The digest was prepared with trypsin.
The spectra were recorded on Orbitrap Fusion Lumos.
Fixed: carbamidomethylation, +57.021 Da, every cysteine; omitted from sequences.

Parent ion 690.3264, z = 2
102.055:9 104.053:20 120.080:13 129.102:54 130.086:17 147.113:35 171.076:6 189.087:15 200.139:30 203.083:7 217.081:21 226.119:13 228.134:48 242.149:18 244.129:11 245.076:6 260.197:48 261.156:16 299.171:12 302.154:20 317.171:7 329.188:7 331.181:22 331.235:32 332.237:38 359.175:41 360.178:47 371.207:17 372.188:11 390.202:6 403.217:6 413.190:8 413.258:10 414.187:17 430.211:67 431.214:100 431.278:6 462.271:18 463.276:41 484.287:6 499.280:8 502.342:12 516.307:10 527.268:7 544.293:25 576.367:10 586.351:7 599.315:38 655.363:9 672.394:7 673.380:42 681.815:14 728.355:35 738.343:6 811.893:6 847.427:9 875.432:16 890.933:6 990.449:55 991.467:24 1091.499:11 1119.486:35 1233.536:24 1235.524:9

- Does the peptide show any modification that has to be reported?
  Negative.

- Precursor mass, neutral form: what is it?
  1378.638 Da [(m/z − 1.00728) × 2].

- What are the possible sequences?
  RVDIDEFDENK
Confidence: very strong, 99%

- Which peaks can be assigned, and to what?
  147.113 y1, 261.156 y2, 390.202 y3, 371.207 b3, 484.287 b4, 599.315 b5, 728.355 b6, 875.432 b7, 990.449 b8, 1119.486 b9, 1233.536 b10, 129.102 y1-H2O, 130.086 y1-NH3, 244.129 y2-NH3, 372.188 y3-H2O, 847.427 a7, 1091.499 a9, 681.815 p-NH3++, 102.055 immonium E, 120.080 immonium F

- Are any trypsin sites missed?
  The enzyme failed to cut after R1, giving a count of 1.

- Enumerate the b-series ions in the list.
  b3, b4, b5, b6, b7, b8, b9 and b10.